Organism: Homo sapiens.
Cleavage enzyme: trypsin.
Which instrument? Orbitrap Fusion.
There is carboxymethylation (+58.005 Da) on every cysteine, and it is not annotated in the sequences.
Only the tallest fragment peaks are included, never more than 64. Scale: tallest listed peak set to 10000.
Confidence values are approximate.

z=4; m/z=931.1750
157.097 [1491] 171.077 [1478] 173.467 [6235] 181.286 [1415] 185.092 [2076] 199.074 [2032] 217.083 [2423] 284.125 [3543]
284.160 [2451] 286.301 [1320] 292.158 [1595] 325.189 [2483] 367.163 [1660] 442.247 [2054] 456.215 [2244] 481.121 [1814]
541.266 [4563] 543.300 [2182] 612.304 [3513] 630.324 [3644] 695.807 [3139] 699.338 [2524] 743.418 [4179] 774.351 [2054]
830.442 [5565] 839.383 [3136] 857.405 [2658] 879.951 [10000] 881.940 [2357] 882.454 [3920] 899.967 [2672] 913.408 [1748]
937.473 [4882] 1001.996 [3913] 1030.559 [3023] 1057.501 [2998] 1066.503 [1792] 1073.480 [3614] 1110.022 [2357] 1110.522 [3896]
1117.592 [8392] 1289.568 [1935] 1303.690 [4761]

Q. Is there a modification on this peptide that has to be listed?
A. No modification to report.

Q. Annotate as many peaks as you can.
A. 157.097: a2+, 185.092: b2+, 199.074: int(TD-H2O), 217.083: int(TD), 284.125: int(DPA), 284.160: b3+, 325.189: int(PVQ), 442.247: y4+, 456.215: int(PADTA), 541.266: b5+, 543.300: y5+, 612.304: b6+, 630.324: y6+, 699.338: b7+, 743.418: y7+, 830.442: y8+, 839.383: b9-H2O+, 857.405: b9+, 879.951: y18++, 937.473: y19++, 1001.996: y20++, 1030.559: y10+, 1057.501: y21-NH3++, 1073.480: b11+, 1117.592: y11+, 1289.568: b13+, 1303.690: y13+

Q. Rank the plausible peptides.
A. SPVQEASSATDTDTNSQEDPADTASVSSLSLSTGHTK (firm)

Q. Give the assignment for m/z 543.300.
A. The ion observed at m/z 543.300 is y5+. It represents the last 5 residues (TGHTK), charge 1+.

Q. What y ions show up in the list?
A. y4, y5, y6, y7, y8, y10, y11, y13, y18, y19 and y20.

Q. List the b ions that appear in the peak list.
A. b2, b3, b5, b6, b7, b9, b11 and b13.